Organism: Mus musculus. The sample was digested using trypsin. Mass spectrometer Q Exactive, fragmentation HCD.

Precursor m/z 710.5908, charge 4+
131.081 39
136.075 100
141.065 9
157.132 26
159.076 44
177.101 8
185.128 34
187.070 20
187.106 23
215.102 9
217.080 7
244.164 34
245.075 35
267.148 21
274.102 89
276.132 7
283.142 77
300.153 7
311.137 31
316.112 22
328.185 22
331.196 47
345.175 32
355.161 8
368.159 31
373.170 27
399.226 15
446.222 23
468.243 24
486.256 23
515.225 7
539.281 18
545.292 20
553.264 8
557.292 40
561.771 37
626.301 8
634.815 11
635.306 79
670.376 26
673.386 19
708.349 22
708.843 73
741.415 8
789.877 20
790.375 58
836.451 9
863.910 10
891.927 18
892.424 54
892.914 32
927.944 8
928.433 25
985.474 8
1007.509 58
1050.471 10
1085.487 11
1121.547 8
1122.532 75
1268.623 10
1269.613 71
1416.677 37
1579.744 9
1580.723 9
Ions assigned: 244.164 is y2, 331.196 is y3, 446.222 is y4, 545.292 is y5, 673.386 is y6, 836.451 is y7, 1007.509 is y9, 1122.532 is y10, 561.771 is y10^2, 1269.613 is y11, 635.306 is y11^2, 1416.677 is y12, 708.843 is y12^2, 1579.744 is y13, 790.375 is y13^2, 863.910 is y14^2, 892.424 is y15^2, 927.944 is y16^2, 1085.487 is y19^2, 159.076 is b2, 274.102 is b3, 373.170 is b4, 486.256 is b5, 557.292 is b6, 670.376 is b7, 741.415 is b8, 985.474 is b10, 215.102 is y4-NH3^2, 553.264 is y10-NH3^2, 626.301 is y11-H2O^2, 141.065 is b2-H2O, 355.161 is b4-H2O, 468.243 is b5-H2O, 539.281 is b6-H2O, 131.081 is a2, 345.175 is a4, 157.132 is int. LA-CO, 185.128 is int. LA, 187.070 is int. AD, 217.080 is int. DE-CO, 245.075 is int. DE, 276.132 is int. AGF, 283.142 is int. FY-CO, 300.153 is int. LAD, 311.137 is int. FY, 316.112 is int. ADE, 328.185 is int. DVL, 368.159 is int. GFY, 399.226 is int. ADVL, 515.225 is int. GFYF, 136.075 is imm Y
Plausible peptides:
- SADVLALADEAGFYFFN(+0.98)GNYKVDSPK 98%
Modified residues: deamidation on N17 | Monoisotopic mass: 2838.3388 Da | Precursor mass error: -1.7 ppm | Intensity explained: 88% | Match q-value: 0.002 | Organism: Mus musculus | Residues whose order the peaks leave open: S1-A2, D9-E10, G18-N19, P25-K26